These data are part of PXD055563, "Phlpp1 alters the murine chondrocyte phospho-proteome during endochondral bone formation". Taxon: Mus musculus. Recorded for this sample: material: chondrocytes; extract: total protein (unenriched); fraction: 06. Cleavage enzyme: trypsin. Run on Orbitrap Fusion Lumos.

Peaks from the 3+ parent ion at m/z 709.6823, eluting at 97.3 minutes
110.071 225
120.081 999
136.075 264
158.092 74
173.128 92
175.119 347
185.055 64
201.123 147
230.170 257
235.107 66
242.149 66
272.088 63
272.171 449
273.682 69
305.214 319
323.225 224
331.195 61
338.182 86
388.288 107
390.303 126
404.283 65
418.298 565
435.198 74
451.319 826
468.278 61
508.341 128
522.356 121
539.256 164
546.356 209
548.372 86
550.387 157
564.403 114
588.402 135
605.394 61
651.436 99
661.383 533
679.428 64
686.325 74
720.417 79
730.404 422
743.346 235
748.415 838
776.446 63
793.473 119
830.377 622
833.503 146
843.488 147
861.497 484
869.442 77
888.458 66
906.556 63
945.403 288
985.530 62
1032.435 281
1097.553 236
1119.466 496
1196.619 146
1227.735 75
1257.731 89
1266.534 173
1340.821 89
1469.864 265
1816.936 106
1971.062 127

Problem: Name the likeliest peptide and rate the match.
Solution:
* (+304.21)-LQDSLFSSDSGFSNYR, near certain, 99%

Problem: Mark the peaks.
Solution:
y1: 175.119
y2: 338.182
y4: 539.256
y5: 686.325
y6: 743.346
y7: 830.377
y8: 945.403
y9: 1032.435
y10: 1119.466
y11: 1266.534
b1: 418.298
b2: 546.356
b3: 661.383
b4: 748.415
b5: 861.497
y1-NH3: 158.092
y3-NH3: 435.198
b4-H2O: 730.404
b5-H2O: 843.488
a1: 390.303
a4: 720.417
a5: 833.503
SL-CO internal: 173.128
SL internal: 201.123
FS internal: 235.107
F immonium: 120.081
Y immonium: 136.075
tag ion: 305.214

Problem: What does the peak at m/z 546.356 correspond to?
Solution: m/z 546.356 is due to b2, that is, the first 2 residues (LQ), charge 1+.

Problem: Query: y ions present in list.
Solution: y1, y2, y4, y5, y6, y7, y8, y9, y10 and y11.

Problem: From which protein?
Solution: Diacylglycerol O-acyltransferase 1 (Dgat1, Q9Z2A7), residues 80 to 95.